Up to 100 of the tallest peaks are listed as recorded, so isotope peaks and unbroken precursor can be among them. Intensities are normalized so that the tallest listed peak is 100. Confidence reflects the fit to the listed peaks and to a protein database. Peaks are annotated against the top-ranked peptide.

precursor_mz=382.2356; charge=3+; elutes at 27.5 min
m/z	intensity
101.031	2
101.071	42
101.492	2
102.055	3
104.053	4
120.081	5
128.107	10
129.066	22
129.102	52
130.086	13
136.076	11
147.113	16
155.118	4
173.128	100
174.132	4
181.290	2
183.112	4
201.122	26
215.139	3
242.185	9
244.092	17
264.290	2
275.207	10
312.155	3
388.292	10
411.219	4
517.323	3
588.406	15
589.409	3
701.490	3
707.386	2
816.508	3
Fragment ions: y1 = 147.11 | y2 = 275.21 | y3 = 388.29 | y5 = 588.41 | y6 = 701.49 | y7 = 816.51 | b2 = 201.12 | y1-H2O = 129.10 | y1-NH3 = 130.09 | b2-H2O = 183.11 | a2 = 173.13 | int GA-CO = 101.07 | int GA = 129.07 | int LT = 215.14 | int LK = 242.19 | int GAD = 244.09 | a2 13C = 174.13 | y5 13C = 589.41
Ranking:
  TVGADLTVLKK - confident, 99%
Elemental formula: C51H93N13O16
Error: -1.2 ppm
Explained intensity: 86%
Order taken from the database: T1-V2, G3-A4, T7-V8

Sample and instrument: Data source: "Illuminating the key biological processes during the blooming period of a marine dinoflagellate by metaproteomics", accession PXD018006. Sample source (organism): Prorocentrum donghaiense. Recorded for this sample: material: cells (field phytoplankton); setting: coastal sea, dinoflagellate bloom area; extract: tryptic peptides, high-pH reversed-phase fraction. The proteins had been digested by trypsin. Spectra were acquired by HCD fragmentation; the instrument was Q Exactive HF.